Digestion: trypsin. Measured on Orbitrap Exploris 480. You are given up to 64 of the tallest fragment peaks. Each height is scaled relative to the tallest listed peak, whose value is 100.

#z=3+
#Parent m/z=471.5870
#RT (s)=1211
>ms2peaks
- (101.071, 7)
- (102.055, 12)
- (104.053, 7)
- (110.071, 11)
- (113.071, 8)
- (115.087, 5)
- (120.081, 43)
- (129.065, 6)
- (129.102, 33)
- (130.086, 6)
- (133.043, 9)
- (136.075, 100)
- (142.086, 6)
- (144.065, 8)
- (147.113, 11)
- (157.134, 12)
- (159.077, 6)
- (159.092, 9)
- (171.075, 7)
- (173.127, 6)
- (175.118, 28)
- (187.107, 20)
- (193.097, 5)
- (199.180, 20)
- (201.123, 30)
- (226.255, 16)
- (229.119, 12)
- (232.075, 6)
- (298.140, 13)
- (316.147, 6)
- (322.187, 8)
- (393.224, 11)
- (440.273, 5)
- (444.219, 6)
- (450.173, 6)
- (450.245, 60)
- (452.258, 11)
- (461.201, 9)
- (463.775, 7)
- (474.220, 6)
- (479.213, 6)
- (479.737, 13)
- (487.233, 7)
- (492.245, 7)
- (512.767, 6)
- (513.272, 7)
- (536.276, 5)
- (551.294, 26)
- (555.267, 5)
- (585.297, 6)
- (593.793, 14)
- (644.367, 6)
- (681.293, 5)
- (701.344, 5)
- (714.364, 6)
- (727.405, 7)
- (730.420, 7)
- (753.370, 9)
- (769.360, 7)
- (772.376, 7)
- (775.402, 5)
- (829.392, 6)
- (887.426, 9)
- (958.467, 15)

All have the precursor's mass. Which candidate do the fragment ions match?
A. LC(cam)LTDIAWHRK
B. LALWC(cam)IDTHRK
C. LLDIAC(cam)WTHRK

Best fit: C

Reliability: very high
Peaks accounted for:
  147.113 y1
  440.273 y3
  727.405 y5
  887.426 y6
  444.219 y6^2+
  958.467 y7
  479.737 y7^2+
  536.276 y8^2+
  593.793 y9^2+
  129.102 y1-18
  130.086 y1-17
  199.180 a2
  110.071 Imm-H
  133.043 Imm-C(cam)
  159.092 Imm-W